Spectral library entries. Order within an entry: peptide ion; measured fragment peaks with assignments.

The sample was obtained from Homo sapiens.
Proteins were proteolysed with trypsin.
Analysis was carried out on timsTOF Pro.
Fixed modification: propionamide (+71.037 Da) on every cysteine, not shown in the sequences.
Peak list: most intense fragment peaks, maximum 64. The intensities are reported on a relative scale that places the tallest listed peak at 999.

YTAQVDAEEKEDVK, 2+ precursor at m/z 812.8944
1624.771 [999] "precursor"
1062.496 [394] "y(9)"
1161.563 [311] "y(10)"
1289.622 [244] "y(11)"
1361.672 [187]
947.468 [167] "y(8)"
1461.719 [153] "y(13)"
464.216 [150] "b(4)"
680.836 [131] "y(12)^2"
247.107 [100] "b(2)-18"
1607.754 [93]
747.383 [77] "y(6)"
318.144 [71] "b(3)-18"
636.806 [71] "y(11)-17^2"
663.321 [59]
1379.600 [57] "b(12)"
563.283 [55] "b(5)"
535.289 [51] "a(5)"
722.844 [49] "y(13)-17^2"
400.218 [49] "int TAQV"
1290.609 [47]
618.343 [45] "y(5)"
876.431 [44] "y(7)"
916.386 [44]
749.344 [44] "b(7)"
795.367 [44]
817.321 [34]
546.275 [32]
801.361 [32]
1479.663 [31]
1381.593 [30]
301.149 [29] "int TAQ"
1016.478 [29]
299.194 [27]
563.269 [26]
540.726 [25]
678.312 [25] "b(6)"
804.324 [24]
672.323 [24] "y(12)-17^2"
446.205 [23] "b(4)-18"
414.205 [23]
637.295 [22]
528.240 [22]
325.147 [22]
716.843 [22]
506.226 [22]
691.310 [21]
982.469 [20]
240.137 [20]
472.252 [20]
1360.627 [20]
353.189 [20]
515.258 [20]
504.208 [20]
545.282 [19] "b(5)-18"
336.168 [18]
791.876 [18]
886.419 [18]
639.774 [18]
474.243 [17] "y(8)^2"
736.837 [17]
709.275 [17]
732.325 [17] "b(7)-17"
466.222 [17]
Estimated confidence: firm, 99%

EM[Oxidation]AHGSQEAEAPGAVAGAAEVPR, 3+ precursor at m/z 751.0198
1094.598 [999] "y(12)"
699.380 [626] "y(7)"
869.487 [528] "y(9)"
770.424 [315] "y(8)"
1158.449 [304]
642.356 [241] "y(6)"
998.550 [225]
656.269 [208] "b(13)^2"
1157.446 [206] "b(11)"
1140.449 [205] "b(11)-17"
1095.587 [191]
957.382 [188] "b(9)"
571.324 [153] "y(5)"
691.783 [111] "b(14)^2"
1086.409 [104] "b(10)"
997.546 [104] "y(11)"
868.332 [91] "b(8)-18"
739.295 [89] "b(7)-18"
326.190 [83]
370.159 [83]
1383.552 [83]
941.511 [74]
673.881 [74]
1022.411 [74]
1093.457 [74] "b(11)-64"
500.291 [73] "y(4)"
700.362 [72]
457.675 [64]
611.231 [63] "b(6)-18"
557.229 [62]
443.690 [61]
543.713 [61] "b(10)^2"
624.275 [61]
740.273 [60] "b(7)-17"
770.669 [57]
425.254 [57]
730.302 [57]
822.326 [56]
886.332 [56] "b(8)"
894.388 [56]
705.805 [55]
1066.406 [55]
529.715 [53]
1227.662 [53]
498.240 [53]
643.262 [52]
469.251 [51]
499.251 [51]
579.234 [51] "b(11)^2"
444.173 [50]
544.208 [50]
425.216 [49]
628.256 [49]
642.775 [49]
298.194 [48]
341.129 [48]
525.714 [48]
582.265 [48]
468.264 [46]
479.195 [46] "b(9)^2"
602.244 [46]
297.193 [46]
533.277 [45]
775.323 [43]
Estimated confidence: firm, 99%

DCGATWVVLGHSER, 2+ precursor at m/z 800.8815
1600.758 [999] "precursor"
797.428 [614] "y(7)"
585.275 [573] "y(5)"
698.359 [559] "y(6)"
1183.621 [501] "y(10)"
896.497 [479] "y(8)"
1082.573 [446] "y(9)"
1311.684 [322] "y(12)"
705.265 [193] "b(6)"
519.185 [184] "b(5)"
1485.737 [168] "y(13)"
1582.744 [155]
804.332 [136] "b(7)"
347.104 [136] "b(3)"
262.087 [133] "a(2)"
418.141 [123] "b(4)"
688.258 [112]
528.253 [109] "y(4)"
687.253 [108] "b(6)-18"
391.200 [96] "y(3)"
501.181 [93] "b(5)-18"
885.390 [80] "b(8)-18"
669.250 [72]
786.328 [70] "b(7)-18"
541.785 [68] "y(9)^2"
904.406 [68]
242.081 [61]
797.407 [58]
903.402 [57] "b(8)"
661.242 [55]
290.086 [53] "b(2)"
660.255 [51]
805.351 [49]
572.233 [43]
643.239 [42]
759.327 [35]
780.401 [34] "y(7)-17"
776.339 [34] "a(7)"
940.238 [34]
390.141 [33]
244.070 [33]
677.270 [32] "a(6)"
475.167 [30]
533.295 [29]
420.144 [27]
562.239 [27]
875.401 [27]
447.174 [25]
483.162 [25]
689.307 [24]
699.294 [24]
582.229 [24]
391.274 [24]
768.312 [24]
404.162 [23] "int CGAT"
735.364 [23]
572.250 [23]
698.314 [23]
792.916 [23]
618.247 [23]
662.188 [23]
642.249 [23]
1255.657 [22]
432.151 [22]
Estimated confidence: firm, 99%

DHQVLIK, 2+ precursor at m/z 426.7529
381.152 [999] "b(3)"
480.221 [918] "b(4)"
253.093 [666] "b(2)"
593.305 [552] "b(5)"
588.308 [239]
737.469 [207] "y(6)"
565.314 [206] "a(5)"
576.280 [206] "b(5)-17"
462.210 [202] "b(4)-18"
489.242 [170]
478.280 [145] "int HQVL"
363.143 [140] "b(3)-18"
701.388 [132]
558.267 [115]
393.191 [109]
452.226 [107] "a(4)"
583.378 [102] "y(5)-17"
365.194 [95] "int HQV"
341.224 [93]
547.300 [93]
601.420 [87]
472.349 [82] "y(4)"
701.409 [81]
462.229 [81]
324.192 [75]
435.196 [73]
450.280 [72]
506.271 [72]
852.494 [70] "precursor"
622.296 [67]
268.177 [67]
364.128 [66] "b(3)-17"
236.071 [65]
454.280 [65]
376.164 [62]
575.296 [59] "b(5)-18"
548.282 [59]
739.343 [58]
600.418 [56]
260.196 [55] "y(2)"
373.281 [55] "y(3)"
708.331 [55]
446.189 [54]
621.287 [54]
593.323 [54]
400.169 [53]
582.402 [52]
594.211 [49]
252.636 [47]
235.088 [44]
415.244 [44]
343.175 [44]
254.122 [43]
540.264 [43]
345.136 [42]
590.310 [41]
348.235 [40]
342.101 [39]
464.195 [39]
419.241 [39]
476.227 [38]
587.307 [38]
377.746 [38]
217.084 [38]
Estimated confidence: firm, 99%